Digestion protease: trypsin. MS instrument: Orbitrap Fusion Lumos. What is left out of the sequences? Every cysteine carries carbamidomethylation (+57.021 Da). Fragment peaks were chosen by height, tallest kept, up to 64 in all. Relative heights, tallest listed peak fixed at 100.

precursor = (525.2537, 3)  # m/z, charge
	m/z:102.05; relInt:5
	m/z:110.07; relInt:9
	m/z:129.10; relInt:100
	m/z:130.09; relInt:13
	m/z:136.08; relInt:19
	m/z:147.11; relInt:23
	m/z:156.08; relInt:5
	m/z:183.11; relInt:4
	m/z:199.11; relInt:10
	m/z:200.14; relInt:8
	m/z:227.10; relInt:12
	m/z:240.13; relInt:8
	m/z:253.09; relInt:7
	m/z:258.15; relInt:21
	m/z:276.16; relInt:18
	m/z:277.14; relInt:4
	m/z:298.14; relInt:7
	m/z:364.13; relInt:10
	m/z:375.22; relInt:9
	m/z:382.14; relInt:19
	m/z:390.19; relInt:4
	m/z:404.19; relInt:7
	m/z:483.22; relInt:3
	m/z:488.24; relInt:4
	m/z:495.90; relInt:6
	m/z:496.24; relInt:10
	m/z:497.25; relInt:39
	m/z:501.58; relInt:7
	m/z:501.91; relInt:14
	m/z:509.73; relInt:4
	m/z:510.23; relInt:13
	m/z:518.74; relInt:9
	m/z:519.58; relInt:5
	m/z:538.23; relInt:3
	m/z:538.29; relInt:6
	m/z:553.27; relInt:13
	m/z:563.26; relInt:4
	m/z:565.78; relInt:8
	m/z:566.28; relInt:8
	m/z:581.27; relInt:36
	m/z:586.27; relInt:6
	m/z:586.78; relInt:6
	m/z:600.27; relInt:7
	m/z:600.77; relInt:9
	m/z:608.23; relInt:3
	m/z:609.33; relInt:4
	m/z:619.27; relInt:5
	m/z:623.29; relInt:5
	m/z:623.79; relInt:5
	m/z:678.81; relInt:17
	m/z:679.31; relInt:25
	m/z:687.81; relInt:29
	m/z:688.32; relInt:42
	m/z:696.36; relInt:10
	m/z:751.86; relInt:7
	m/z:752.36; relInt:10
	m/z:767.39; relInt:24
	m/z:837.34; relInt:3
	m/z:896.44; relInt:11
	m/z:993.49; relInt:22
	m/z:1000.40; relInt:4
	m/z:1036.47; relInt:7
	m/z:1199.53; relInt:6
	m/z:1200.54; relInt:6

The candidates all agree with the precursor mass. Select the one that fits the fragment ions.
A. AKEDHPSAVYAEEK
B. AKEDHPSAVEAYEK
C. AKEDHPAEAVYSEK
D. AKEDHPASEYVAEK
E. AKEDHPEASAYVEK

E (AKEDHPEASAYVEK). For the b and y ions, the match counts are 11 for A, 11 for B, 12 for C, 13 for D and 22 for E.

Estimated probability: 99%
Peaks accounted for: 102.05 [Imm-E] | 110.07 [Imm-H] | 129.10 [y1-H2O+] | 130.09 [y1-NH3+] | 136.08 [Imm-Y] | 147.11 [y1+] | 183.11 [b2-NH3+] | 199.11 [internal PE-CO] | 200.14 [b2+] | 227.10 [internal PE] | 253.09 [internal DH] | 258.15 [y2-H2O+] | 276.16 [y2+] | 298.14 [internal PEA] | 364.13 [internal EDH-H2O] | 375.22 [y3+] | 382.14 [internal EDH] | 404.19 [b7++] | 483.22 [b9++] | 488.24 [y9-H2O++] | 497.25 [y9++] | 501.58 [y13+++] | 509.73 [b10-H2O++] | 510.23 [internal KEDH] | 518.74 [b10++] | 519.58 [prec-NH3+++] | 538.29 [y4+] | 553.27 [a5+] | 563.26 [b5-H2O+] | 565.78 [y10++] | 566.28 [y10++ iso1] | 581.27 [b5+] | 600.27 [b11++] | 600.77 [b11++ iso1] | 609.33 [y5+] | 619.27 [internal PEASAY] | 623.29 [y11++] | 623.79 [y11++ iso1] | 678.81 [y12-H2O++] | 679.31 [y12-H2O++ iso1] | 687.81 [y12++] | 688.32 [y12++ iso1] | 696.36 [y6+] | 751.86 [y13++] | 752.36 [y13++ iso1] | 767.39 [y7+] | 896.44 [y8+] | 993.49 [y9+] | 1036.47 [b10+] | 1199.53 [b11+] | 1200.54 [b11+ iso1]